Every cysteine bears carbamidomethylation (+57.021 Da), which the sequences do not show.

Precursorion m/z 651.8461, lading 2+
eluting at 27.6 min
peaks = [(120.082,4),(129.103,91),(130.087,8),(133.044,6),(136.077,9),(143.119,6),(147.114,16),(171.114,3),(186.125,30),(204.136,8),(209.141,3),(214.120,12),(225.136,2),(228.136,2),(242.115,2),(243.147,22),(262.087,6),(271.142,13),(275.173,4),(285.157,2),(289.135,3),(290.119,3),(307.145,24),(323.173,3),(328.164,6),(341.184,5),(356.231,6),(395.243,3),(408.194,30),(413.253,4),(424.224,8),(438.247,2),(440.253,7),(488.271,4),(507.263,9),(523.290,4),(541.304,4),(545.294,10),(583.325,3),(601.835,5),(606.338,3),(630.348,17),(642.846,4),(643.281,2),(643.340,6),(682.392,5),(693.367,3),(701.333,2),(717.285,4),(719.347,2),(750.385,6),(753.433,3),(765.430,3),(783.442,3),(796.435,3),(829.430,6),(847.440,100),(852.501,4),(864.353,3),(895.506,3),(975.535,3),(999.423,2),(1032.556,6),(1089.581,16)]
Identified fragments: y1 +K (147.114); y2 +C (307.145); y3 +T (408.194); y4 +V (507.263); y5 +V (606.338); y6 +S (693.367); y7 +G (750.385); y8 +P (847.440); y8++ (424.224); y9 +K (975.535); y9++ (488.271); y10 +G (1032.556); y11 +G (1089.581); y11++ (545.294); y12++ +I (601.835); b2 +(carb)-GI (214.120); b3 +G (271.142); b4 +G (328.164); b9 (796.435); b10 +V (895.506); y1-H2O (129.103); y1-NH3 (130.087); y2-H2O (289.135); y2-NH3 (290.119); y8-H2O (829.430); b5-H2O (438.247); a2 (186.125); a3 (243.147); precursor-H2O++ (642.846); precursor-NH3++ (643.340); IG-CO internal (143.119); IG internal (171.114); IGG internal (228.136); PGS internal (242.115); TC internal (262.087); PGSV internal (341.184); IGGK internal (356.231); PGSVV internal (440.253); PGSVVT internal (541.304); imm C(cam) (133.044)
Sequences that fit:
* (carb)-GIGGKPGSVVTCK | probable
Elemental formula: C54H95N17O18S
Precursor error: +1.1 ppm
Cleavages seen: 12 of 12
From protein: DnaJ homolog subfamily A member 2-like (LOC113501015, A0A7E5WAV9)
Residues: 142-154
Protein's organism: Trichoplusia ni
Neutral mass: 1301.678 Da

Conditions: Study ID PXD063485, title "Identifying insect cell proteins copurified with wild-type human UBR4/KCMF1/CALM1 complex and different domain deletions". Organism: Trichoplusia ni. Conditions of this sample: strain: High Five cells; material: purified recombinant human UBR4/KCMF1/CALM1 complex with copurified insect proteins; extract: HisTrap affinity and size-exclusion purification. The digesting enzyme was trypsin. Precursors were fragmented using HCD; instrument: Orbitrap Exploris 480.